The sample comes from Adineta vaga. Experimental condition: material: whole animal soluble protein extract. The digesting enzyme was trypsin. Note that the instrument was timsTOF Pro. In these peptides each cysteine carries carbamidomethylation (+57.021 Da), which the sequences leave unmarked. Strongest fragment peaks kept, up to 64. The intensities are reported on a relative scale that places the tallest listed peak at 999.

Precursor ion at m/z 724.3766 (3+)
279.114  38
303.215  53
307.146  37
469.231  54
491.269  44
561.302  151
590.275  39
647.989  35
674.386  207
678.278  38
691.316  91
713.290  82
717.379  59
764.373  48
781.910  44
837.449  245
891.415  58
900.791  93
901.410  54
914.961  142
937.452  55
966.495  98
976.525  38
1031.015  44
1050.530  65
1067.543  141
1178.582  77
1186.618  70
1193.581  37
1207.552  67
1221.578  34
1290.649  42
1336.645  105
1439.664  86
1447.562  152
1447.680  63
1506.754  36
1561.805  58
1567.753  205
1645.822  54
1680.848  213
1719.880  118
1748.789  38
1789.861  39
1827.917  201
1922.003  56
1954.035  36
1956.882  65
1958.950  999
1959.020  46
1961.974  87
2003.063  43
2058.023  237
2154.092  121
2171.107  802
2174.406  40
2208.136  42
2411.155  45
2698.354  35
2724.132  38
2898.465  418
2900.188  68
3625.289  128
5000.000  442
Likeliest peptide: IVMFLKEDQTEYLEEKR
Confidence in the match: confident, 99%
Precursor mass error: +4.6 ppm
Matched intensity: 52%
Backbone bonds with an ion: 13 of 16
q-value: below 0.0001
Observed mass: 2170.108 Da
Peak assignments:
- y_2, 303.215
- b_4, 491.269
- y_4, 561.302
- y_5, 674.386
- y_6, 837.449
- y_7, 966.495
- b_8, 976.525
- y_8-NH3, 1050.530
- y_8, 1067.543
- y_9-NH3, 1178.582
- y_11, 1439.664
- y_12, 1567.753
- y_13, 1680.848
- y_14, 1827.917
- y_15, 1958.950
- y_16, 2058.023
- prec, 2171.107